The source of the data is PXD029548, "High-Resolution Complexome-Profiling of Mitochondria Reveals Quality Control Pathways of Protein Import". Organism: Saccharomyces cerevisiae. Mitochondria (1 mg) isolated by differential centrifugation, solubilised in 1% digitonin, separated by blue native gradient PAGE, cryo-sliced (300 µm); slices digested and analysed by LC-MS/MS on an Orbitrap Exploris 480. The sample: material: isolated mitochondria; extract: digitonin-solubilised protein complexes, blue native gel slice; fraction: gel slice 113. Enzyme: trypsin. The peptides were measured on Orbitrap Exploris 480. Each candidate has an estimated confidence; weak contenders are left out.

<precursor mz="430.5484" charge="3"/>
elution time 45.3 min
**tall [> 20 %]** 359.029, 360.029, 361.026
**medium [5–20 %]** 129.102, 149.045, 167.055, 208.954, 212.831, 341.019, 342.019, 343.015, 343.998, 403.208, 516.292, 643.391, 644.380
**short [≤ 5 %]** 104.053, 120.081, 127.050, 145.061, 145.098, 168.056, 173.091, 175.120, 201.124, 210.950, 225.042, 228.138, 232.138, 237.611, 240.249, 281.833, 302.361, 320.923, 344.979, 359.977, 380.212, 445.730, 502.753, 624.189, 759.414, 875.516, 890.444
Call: GDLNMDKINNR
Confidence: good, 90%
Chemical formula: C51H88N18O19S; Intensity explained: 12%; Backbone bonds with an ion: 7 of 10; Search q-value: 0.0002; Taxon: Saccharomyces cerevisiae
Fragment annotation:
y(1)	175.120
y(3)	403.208
y(4)	516.292
y(5)	644.380
y(6)	759.414
y(6)²⁺	380.212
y(7)	890.444
y(7)²⁺	445.730
y(8)²⁺	502.753
a(2)	145.061
imm(M)	104.053